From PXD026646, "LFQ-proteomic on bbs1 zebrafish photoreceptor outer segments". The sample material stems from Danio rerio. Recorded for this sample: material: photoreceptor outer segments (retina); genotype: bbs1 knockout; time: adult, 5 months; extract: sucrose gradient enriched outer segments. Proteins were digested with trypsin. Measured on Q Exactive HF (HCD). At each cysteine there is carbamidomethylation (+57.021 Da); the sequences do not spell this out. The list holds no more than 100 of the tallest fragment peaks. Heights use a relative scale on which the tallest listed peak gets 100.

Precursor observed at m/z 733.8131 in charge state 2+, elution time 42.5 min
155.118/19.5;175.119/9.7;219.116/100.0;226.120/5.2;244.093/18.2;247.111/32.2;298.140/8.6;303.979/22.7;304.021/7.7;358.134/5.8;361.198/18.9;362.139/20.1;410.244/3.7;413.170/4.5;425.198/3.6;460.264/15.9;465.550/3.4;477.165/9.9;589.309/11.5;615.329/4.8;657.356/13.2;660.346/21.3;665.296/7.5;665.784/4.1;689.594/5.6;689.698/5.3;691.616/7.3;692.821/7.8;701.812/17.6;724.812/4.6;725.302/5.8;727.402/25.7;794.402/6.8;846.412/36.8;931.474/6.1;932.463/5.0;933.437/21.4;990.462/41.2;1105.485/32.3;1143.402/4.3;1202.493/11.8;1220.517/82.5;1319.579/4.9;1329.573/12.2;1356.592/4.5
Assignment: M(+15.99)VDDGSGEAEVWR (prob. 99%)
Modified residues: oxidation on M1
Molecular formula: C60H91N17O24S
Share of listed intensity explained: 69%
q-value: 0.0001
Organism: Danio rerio
Assigned peaks: y1 175.119 | a2 219.116 | b2 247.111 | b3-64 298.140 | y2 361.198 | b3 362.139 | b4-64 413.170 | y3 460.264 | b4 477.165 | y4 589.309 | y5 660.346 | p-64^2+ 701.812 | p-18^2+ 724.812 | p-17^2+ 725.302 | y7 846.412 | y8 933.437 | y9 990.462 | y10 1105.485 | y11 1220.517 | y12 1319.579